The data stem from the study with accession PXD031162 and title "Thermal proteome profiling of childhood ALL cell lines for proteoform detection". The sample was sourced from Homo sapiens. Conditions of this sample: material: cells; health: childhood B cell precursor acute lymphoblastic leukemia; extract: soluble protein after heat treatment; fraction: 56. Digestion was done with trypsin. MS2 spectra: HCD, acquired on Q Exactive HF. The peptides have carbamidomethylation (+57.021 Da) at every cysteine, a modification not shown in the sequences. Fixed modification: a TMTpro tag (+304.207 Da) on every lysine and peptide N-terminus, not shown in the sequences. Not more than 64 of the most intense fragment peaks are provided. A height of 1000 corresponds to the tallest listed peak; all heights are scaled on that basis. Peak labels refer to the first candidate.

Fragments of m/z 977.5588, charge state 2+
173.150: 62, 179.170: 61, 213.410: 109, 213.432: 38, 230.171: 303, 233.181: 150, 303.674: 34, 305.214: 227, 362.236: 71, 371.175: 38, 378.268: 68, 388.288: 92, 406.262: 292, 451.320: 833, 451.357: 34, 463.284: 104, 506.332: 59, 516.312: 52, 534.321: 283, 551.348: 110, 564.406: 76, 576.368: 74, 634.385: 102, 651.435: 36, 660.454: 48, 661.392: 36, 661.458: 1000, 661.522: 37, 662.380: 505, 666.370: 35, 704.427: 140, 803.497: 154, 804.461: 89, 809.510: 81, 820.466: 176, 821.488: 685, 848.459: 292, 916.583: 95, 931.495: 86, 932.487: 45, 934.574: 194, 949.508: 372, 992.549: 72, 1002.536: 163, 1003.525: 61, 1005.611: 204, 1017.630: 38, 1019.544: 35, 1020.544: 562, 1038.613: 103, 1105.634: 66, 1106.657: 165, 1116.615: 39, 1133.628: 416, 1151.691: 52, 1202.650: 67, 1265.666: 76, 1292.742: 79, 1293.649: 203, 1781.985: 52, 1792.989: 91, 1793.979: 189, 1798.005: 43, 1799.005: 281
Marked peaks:
m/z 451.320: y1 +K
m/z 564.406: y2 +L
m/z 661.458: y3 +P
m/z 821.488: y4 +C
m/z 934.574: y5 +I
m/z 1005.611: y6 +A
m/z 1106.657: y7 +T
m/z 1292.742: y8 +W
m/z 406.262: b1 +T
m/z 534.321: b2 +Q
m/z 662.380: b3 +Q
m/z 848.459: b4 +W
m/z 949.508: b5 +T
m/z 1020.544: b6 +A
m/z 1133.628: b7 +I
m/z 1293.649: b8 +C
m/z 804.461: y4-17
m/z 516.312: b2-18
m/z 931.495: b5-18
m/z 932.487: b5-17
m/z 1002.536: b6-18
m/z 1003.525: b6-17
m/z 378.268: a1
m/z 634.385: a3
m/z 820.466: a4
m/z 992.549: a6
m/z 1105.634: a7
m/z 1265.666: a8
m/z 371.175: internal ICP
m/z 305.214: whole tag
Putative IDs:
* TQQWTAICPLK | secure, 99%
Precursor mass error: +1.4 ppm | Intensity explained: 72% | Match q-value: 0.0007 | Measured neutral mass: 1953.103 Da | Stretches of unproven order: none
Likely co-fragmented peptide: GTIQVITQGTSLK/2 at m/z 977.60, with b2 463.284, b3 576.368, y3 651.435, b4 704.427, b5 803.497, y5 809.510, b6 916.583, b7 1017.630, y7 1038.613, y8 1151.691